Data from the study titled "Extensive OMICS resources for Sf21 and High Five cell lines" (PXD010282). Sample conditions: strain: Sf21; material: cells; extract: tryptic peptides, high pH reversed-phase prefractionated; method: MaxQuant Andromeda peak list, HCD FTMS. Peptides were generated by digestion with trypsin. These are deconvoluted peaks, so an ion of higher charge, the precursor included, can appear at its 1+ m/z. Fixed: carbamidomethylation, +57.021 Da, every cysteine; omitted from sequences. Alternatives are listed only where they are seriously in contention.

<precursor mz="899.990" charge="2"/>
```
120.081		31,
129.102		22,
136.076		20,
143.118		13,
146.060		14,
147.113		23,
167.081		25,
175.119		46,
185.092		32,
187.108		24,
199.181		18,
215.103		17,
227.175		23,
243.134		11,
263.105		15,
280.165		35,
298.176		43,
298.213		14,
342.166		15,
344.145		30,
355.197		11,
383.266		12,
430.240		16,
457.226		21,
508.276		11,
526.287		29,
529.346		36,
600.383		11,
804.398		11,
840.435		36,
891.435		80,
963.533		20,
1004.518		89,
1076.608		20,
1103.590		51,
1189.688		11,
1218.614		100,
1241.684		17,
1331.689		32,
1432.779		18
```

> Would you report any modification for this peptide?
Negative.

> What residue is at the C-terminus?
The residue is arginine (R).

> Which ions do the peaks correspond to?
143.118 a2
167.081 internal PS-H2O
175.119 y1
185.092 internal PS
187.108 internal DV-CO
199.181 internal LL-CO
215.103 internal DV
227.175 internal LL
280.165 internal LPS-H2O
298.176 internal LPS
355.197 b4
526.287 internal PSLLD
529.346 y5
804.398 y7
891.435 y8
1004.518 y9
1103.590 y10
1218.614 y11
1331.689 y12

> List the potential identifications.
GLPSLLDVISCDAALVR - 99%

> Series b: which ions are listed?
b4.

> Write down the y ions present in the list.
y1, y5, y7, y8, y9, y10, y11 and y12.

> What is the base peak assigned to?
That peak, m/z 1218.614, is y11: the last 11 residues (DVISCDAALVR), charge 1+.

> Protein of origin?
Protein purity of essence isoform X1 (LOC118262946, A0A9R0DUV4, Spodoptera frugiperda), residues 1098 to 1114; number of other genes with the same peptide: 1.